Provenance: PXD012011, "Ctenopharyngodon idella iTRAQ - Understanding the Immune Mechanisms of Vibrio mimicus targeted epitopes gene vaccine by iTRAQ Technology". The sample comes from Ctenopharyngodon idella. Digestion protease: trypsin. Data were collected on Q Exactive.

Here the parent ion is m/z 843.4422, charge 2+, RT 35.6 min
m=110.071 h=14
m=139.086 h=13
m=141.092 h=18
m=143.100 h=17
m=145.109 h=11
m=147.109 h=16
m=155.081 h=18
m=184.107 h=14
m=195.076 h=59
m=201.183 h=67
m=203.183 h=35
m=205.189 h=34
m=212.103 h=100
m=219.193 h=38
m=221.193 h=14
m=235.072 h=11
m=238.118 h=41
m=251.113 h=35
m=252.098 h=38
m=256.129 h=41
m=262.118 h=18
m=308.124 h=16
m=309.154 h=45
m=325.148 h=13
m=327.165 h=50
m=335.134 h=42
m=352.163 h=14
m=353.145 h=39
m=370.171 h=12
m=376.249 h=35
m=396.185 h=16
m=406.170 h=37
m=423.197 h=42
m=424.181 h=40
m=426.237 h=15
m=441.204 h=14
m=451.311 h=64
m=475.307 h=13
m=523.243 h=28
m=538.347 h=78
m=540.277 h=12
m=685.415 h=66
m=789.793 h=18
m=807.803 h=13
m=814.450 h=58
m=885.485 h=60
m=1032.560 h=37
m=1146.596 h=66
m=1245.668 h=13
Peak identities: 451.311 is y1 +K(itraq8); 538.347 is y2 +S; 685.415 is y3 +F; 814.450 is y4 +E; 885.485 is y5 +A; 1032.560 is y6 +F; 1146.596 is y7 +N; 1245.668 is y8 +V; 212.103 is b2 +NP; 370.171 is b4 +GT; 441.204 is b5 +A; 540.277 is b6 +V; 195.076 is b2-NH3; 251.113 is b3-H2O; 252.098 is b3-NH3; 352.163 is b4-H2O; 353.145 is b4-NH3; 423.197 is b5-H2O; 424.181 is b5-NH3; 523.243 is b6-NH3; 184.107 is a2; 155.081 is int. PG; 238.118 is int. PGT-H2O; 256.129 is int. PGT; 262.118 is int. NF; 327.165 is int. PGTA
Best hit: NPGTAVNFAEFSK(itraq8), 99%
Monoisotopic mass: 1684.8727 Da
Mass error: -1.7 ppm
Share of listed intensity explained: 66%
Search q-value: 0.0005
Protein: High mobility group protein B2 (HMGB2a, X2BZR8)
Residues: 30-42
Measured neutral mass: 1684.870 Da
Order not shown by the fragments: N1-P2, G3-T4